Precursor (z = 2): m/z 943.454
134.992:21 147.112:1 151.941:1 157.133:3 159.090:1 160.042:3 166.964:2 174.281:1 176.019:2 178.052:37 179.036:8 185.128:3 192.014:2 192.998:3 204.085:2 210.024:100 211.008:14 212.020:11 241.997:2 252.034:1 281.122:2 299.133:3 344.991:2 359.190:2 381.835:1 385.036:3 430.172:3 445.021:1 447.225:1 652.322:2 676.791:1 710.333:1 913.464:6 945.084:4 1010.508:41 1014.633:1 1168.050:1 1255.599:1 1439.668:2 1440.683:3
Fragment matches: 147.112 y(1), 359.190 y(3), 913.464 y(9), 1010.508 y(10), 1255.599 y(12), 1439.668 y(14), 185.128 b(2), 447.225 b(4), 1440.683 b(14), 157.133 a(2), 281.122 int(PSN-H2O), 299.133 int(PSN), 430.172 int(PSNM)
Ranked matches:
- IAFDPSNMPPGIEASPDK [high, 90%]
PTMs: none
Matched intensity: 24%
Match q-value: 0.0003
Species: Homo sapiens
Residues whose order the peaks leave open: I1-A2, F3-D4, P5-S6, N7-M8, P10-A14, P16-D17

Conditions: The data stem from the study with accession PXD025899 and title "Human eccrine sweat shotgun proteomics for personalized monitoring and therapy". The sample derives from Homo sapiens. Sample details: material: eccrine sweat; clinical group: healthy. Protease for the digest: trypsin. For these measurements the instrument was Q Exactive Plus. The peak lists were processed by MaxQuant, which moves fragments of known charge to their 1+ m/z.